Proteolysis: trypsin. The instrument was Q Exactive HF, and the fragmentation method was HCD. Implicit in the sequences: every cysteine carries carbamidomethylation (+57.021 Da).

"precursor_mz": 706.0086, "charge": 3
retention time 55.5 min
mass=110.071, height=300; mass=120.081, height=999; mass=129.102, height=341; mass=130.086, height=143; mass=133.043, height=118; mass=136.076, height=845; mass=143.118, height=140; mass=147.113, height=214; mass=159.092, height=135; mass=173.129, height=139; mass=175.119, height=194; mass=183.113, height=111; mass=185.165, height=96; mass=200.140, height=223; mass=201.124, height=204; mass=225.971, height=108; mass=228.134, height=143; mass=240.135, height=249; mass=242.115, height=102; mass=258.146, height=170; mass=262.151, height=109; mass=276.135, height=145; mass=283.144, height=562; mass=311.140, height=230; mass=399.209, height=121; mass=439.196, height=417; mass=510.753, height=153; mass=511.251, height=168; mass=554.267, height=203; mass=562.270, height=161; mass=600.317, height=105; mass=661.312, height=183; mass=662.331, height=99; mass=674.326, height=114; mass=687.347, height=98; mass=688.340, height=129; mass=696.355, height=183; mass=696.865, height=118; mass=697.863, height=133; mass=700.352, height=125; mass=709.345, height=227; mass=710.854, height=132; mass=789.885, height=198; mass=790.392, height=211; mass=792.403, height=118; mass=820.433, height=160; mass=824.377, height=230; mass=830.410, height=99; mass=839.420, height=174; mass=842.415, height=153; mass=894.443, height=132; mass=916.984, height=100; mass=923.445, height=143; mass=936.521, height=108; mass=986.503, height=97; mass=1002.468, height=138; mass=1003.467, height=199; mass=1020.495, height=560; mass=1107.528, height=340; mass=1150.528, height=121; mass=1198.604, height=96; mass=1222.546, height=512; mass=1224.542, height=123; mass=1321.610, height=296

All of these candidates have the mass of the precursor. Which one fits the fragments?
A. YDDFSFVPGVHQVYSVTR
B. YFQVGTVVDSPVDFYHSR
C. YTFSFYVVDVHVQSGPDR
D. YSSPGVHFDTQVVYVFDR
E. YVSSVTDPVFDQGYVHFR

Best fit: B
The counts of b and y ions that match are 1 for A, 19 for B, 1 for C, 2 for D and 2 for E.

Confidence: very strong
What each peak is:
mz,ion
120.08,immonium F
136.08,immonium Y
283.14,a2+
1020.50,y8+
1222.55,y10+
439.20,b3+
1107.53,y9+
110.07,immonium H
1321.61,y11+
240.14,int(VGT-H2O)
311.14,b2+
824.38,y6+
709.35,y5+
200.14,int(QV-CO)
790.39,y14++ 13C
201.12,int(TV)
554.27,y9++
1003.47,y8-NH3+
789.89,y14++
175.12,y1+
661.31,y11++
839.42,y15++
258.15,int(VGT)
511.25,y8++ 13C
562.27,y4+
510.75,y8++
276.14,int(FQ)
228.13,int(QV)
923.45,y7+
173.13,int(TV-CO)
1002.47,y8-H2O+
894.44,y16-H2O++
710.85,y12++
399.21,y3+
183.11,int(TV-H2O)
262.15,y2+
830.41,y15-H2O++